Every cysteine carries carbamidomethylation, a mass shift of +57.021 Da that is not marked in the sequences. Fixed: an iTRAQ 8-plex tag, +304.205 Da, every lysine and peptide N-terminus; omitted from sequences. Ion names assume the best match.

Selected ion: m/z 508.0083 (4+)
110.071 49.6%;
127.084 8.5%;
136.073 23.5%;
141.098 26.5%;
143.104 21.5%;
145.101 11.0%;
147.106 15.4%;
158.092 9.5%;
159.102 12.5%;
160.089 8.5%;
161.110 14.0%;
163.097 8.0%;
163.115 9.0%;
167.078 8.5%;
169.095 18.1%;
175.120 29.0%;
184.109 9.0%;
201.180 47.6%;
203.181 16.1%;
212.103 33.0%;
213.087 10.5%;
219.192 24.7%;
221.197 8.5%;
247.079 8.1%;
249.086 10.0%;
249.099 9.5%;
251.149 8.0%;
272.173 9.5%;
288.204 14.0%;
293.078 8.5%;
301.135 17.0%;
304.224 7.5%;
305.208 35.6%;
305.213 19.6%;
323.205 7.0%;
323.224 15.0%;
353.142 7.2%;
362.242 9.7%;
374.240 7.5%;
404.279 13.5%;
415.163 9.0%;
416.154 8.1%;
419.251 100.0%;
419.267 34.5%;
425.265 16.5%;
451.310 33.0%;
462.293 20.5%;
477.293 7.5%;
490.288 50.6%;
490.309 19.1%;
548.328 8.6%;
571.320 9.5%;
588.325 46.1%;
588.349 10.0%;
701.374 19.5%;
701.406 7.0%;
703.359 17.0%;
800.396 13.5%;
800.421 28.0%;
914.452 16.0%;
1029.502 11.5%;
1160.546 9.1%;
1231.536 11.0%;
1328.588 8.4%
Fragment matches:
| m/z | ion |
|---|---|
| 175.120 | y1 +R |
| 288.204 | y2 +L |
| 425.265 | y3 +H |
| 588.325 | y4 +Y |
| 703.359 | y5 +D |
| 800.396 | y6 +P |
| 914.452 | y7 +N |
| 1231.536 | y10 +AMD |
| 1328.588 | y11 +P |
| 419.251 | b1 +N |
| 490.288 | b2 +A |
| 701.374 | b4 +PN |
| 158.092 | y1-NH3 |
| 462.293 | a2 |
| 415.163 | internal-PAMD |
| 416.154 | internal-DYH |
| 110.071 | immonium H |
| 136.073 | immonium Y |
| 305.213 | whole tag |
First choice: NAPNPAMDNPDYHLR 0.90
Theoretical neutral mass: 2027.9790 Da
Share of listed intensity explained: 42%
Cleavages seen: 11 of 14
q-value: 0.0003
Precursor neutral mass: 2028.004 Da
Residues the ladder does not order: P3-N4, A6-D8

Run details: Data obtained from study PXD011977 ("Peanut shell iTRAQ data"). This sample is of Arachis hypogaea origin. Protease used: trypsin. Instrument used: TripleTOF 5600.